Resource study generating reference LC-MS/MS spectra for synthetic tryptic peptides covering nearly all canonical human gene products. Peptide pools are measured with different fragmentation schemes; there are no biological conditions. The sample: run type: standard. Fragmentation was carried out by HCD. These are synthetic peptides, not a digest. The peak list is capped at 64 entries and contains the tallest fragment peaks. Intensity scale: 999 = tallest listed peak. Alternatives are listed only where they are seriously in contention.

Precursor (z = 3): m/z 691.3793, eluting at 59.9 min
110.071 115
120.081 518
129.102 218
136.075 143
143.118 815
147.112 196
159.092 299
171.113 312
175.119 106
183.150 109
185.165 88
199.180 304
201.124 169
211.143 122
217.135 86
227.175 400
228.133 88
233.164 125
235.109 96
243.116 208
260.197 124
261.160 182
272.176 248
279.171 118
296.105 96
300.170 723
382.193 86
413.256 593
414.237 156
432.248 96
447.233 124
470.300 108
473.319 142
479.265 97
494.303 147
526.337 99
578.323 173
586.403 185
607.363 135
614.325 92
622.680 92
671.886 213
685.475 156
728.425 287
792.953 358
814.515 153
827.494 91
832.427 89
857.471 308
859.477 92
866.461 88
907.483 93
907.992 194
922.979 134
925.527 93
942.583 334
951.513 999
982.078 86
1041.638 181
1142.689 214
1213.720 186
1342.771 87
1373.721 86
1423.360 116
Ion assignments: y1 +K (147.112), y2 +L (260.197), y4 +GR (473.319), y5 +L (586.403), y6 +V (685.475), y7 +E (814.515), y8 +Q (942.583), y9 +V (1041.638), y10 +T (1142.689), y11 +A (1213.720), y11++ (607.363), y12 +E (1342.771), y12++ (671.886), y13++ +L (728.425), y14++ +E (792.953), y15++ +E (857.471), y16++ +T (907.992), y17++ +S (951.513), b2 +AV (171.113), y1-H2O (129.102), a2 (143.118), internal TV (201.124), internal VQ (228.133)
Top hit: AVSTEELEATVQEVLGRLK
Probability: 0.99
Elemental formula: C89H154N24O32; Matched intensity: 47%; Bond coverage: 16 of 18; Order not shown by the fragments: A1-V2, G16-R17